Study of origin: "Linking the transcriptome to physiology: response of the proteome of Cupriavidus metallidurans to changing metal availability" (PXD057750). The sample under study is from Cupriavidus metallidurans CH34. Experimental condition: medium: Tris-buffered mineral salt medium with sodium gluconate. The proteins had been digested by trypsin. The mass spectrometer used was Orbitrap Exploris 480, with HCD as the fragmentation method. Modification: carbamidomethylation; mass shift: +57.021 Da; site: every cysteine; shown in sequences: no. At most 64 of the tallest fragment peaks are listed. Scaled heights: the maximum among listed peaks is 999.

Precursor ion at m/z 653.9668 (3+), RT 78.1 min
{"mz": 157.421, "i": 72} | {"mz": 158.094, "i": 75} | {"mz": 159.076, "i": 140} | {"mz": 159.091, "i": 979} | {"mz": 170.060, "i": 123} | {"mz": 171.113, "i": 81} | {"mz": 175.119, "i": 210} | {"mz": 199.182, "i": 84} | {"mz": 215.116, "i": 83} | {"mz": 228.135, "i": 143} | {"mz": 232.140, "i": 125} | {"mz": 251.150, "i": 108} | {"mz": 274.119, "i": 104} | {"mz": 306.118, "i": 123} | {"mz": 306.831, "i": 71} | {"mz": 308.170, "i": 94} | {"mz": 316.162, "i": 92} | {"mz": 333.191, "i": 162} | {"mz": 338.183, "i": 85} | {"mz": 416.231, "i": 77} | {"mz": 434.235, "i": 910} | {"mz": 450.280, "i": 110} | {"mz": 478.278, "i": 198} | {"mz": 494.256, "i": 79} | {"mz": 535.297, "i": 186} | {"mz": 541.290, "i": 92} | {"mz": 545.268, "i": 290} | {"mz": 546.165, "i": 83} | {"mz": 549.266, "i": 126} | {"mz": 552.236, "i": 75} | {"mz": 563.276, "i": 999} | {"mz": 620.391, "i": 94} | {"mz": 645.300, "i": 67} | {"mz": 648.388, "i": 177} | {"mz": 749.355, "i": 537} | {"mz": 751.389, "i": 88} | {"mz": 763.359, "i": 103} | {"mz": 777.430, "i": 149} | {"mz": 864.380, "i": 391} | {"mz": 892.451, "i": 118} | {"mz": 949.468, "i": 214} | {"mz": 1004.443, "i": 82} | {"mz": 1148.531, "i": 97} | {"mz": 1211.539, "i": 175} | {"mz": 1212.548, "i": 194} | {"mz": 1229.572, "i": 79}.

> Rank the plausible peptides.
* GGLLHGIEN[Deamidated]GM[Oxidation]DWETTGR [confident, 99%]

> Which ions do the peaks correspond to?
y1-NH3 (158.094) | internal TG (159.076) | W immonium (159.091) | internal GL (171.113) | y1 (175.119) | y2-NH3 (215.116) | b3 (228.135) | y2 (232.140) | internal LH (251.150) | internal LHG (308.170) | y3-NH3 (316.162) | y3 (333.191) | y4-H2O (416.231) | y4 (434.235) | a5 (450.280) | b5 (478.278) | b6 (535.297) | y5-H2O (545.268) | y5 (563.276) | a7 (620.391) | b7 (648.388) | y6 (749.355) | b8 (777.430) | y7 (864.380) | b9 (892.451) | b10 (949.468) | y9-CH4SO (1004.443) | b12 (1211.539) | b12 iso1 (1212.548)

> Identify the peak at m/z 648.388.
m/z 648.388 represents b7, namely the first 7 residues (GGLLHGI), charge 1+.

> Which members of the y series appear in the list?
y1, y2, y3, y4, y5, y6 and y7.

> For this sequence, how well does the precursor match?
The calculated value is m/z 653.9670, and the resulting error is -0.3 ppm.

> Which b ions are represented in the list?
b3, b5, b6, b7, b8, b9, b10 and b12.